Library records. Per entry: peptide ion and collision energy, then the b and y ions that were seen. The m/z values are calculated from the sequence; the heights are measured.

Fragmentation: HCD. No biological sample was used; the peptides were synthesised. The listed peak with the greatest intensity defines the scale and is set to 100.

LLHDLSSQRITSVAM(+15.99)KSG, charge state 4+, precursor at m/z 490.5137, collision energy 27
240.134 3 b4^2
255.123 27 y5^2
291.166 21 y3
304.657 8 y6^2
340.192 3 b6^2
348.173 4 y7^2
350.861 4 b9^3
364.234 10 b3
388.556 2 b10^3
422.238 9 b11^3
438.202 33 y4
451.249 4 b12^3
455.239 2 y9^2
479.261 17 b4
484.272 6 b13^3
509.239 100 y5
525.788 18 b9^2
533.290 5 y10^2
578.293 6 y16^3
582.330 20 b10^2
592.345 10 b5
597.319 9 y11^2
608.307 11 y6
615.988 7 y17^3
632.854 24 b11^2
640.835 17 y12^2
676.370 77 b12^2
679.377 5 b6
684.351 6 y13^2
695.339 3 y7
725.904 7 b13^2
761.423 4 b14^2

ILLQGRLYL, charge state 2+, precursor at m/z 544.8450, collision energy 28
132.102 4 y1
227.175 59 b2
295.165 5 y2
340.259 6 b3
341.224 1 b6^2
375.219 3 y6^2
397.766 2 b7^2
431.761 20 y7^2
468.318 2 b4
479.298 2 b8^2
488.303 3 y8^2
564.350 1 y4
621.372 35 y5
681.441 4 b6
749.430 52 y6
794.525 8 b7
862.515 100 y7
957.588 5 b8
975.599 17 y8

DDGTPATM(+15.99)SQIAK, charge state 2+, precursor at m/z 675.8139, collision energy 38
147.113 21 y1
218.150 24 y2
231.061 100 b2
288.083 66 b3
331.234 12 y3
389.130 15 b4
459.293 6 y4
481.752 33 y9^2
546.325 15 y5
693.360 8 y6
794.408 23 y7
865.445 21 y8
962.498 41 y9

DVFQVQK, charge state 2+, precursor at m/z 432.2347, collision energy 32
147.113 23 y1
215.103 31 b2
275.171 29 y2
325.187 6 y5^2
374.240 51 y3
502.298 20 y4
649.367 100 y5

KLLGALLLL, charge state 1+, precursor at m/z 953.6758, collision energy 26
355.270 3 b3
412.292 2 b4
483.329 15 b5
596.413 39 b6
599.413 1 y6
709.497 80 b7
712.497 5 y7
822.581 100 b8
825.581 2 y8

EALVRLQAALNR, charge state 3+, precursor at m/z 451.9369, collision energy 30
175.119 12 y1
201.087 9 b2
237.145 1 y4^2
289.162 11 y2
341.716 1 b6^2
402.246 32 y3
471.286 92 y8^2
473.283 31 y4
520.820 100 y9^2
544.320 43 y5
569.341 4 b5
577.362 81 y10^2
612.880 21 y11^2
672.379 9 y6
785.463 6 y7

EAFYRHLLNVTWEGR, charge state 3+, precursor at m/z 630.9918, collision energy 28
201.087 12 b2
232.140 24 y2
348.155 2 b3
361.183 12 y3
402.693 19 b6^2
459.235 48 b7^2
515.777 36 b8^2
547.262 45 y4
572.799 74 b9^2
612.828 2 y10^2
622.333 43 b10^2
648.310 100 y5
667.320 5 b5
672.857 10 b11^2
690.878 14 y11^2
747.378 36 y6
772.410 31 y12^2
804.379 33 b6
830.418 2 b13^2
845.944 52 y13^2
861.421 83 y7
881.463 12 y14^2
917.463 12 b7
974.505 29 y8
1030.547 7 b8
1144.590 5 b9
1243.658 2 b10

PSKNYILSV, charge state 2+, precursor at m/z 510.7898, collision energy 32
118.086 30 y1
185.092 4 b2
205.118 100 y2
295.650 1 b5^2
313.187 8 b3
318.202 6 y3
352.192 5 b6^2
427.230 9 b4
452.250 3 b8^2
590.293 54 b5
703.377 81 b6
816.461 36 b7
903.493 8 b8

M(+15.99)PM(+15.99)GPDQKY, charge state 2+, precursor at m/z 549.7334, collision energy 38
182.081 77 y1
245.095 87 b2
310.176 100 y2
325.661 10 y5^2
392.131 23 b3
427.689 6 y7^2
438.235 42 y3
449.152 26 b4
476.216 39 y8^2
546.205 9 b5
553.262 13 y4
650.314 34 y5
707.336 83 y6
789.291 16 b7
854.371 35 y7
951.424 18 y8

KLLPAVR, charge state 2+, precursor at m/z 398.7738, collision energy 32
175.119 17 y1
221.642 5 y4^2
242.186 5 b2
274.187 2 y2
345.224 3 y3
355.270 6 b3
442.277 100 y4
555.361 75 y5
668.445 58 y6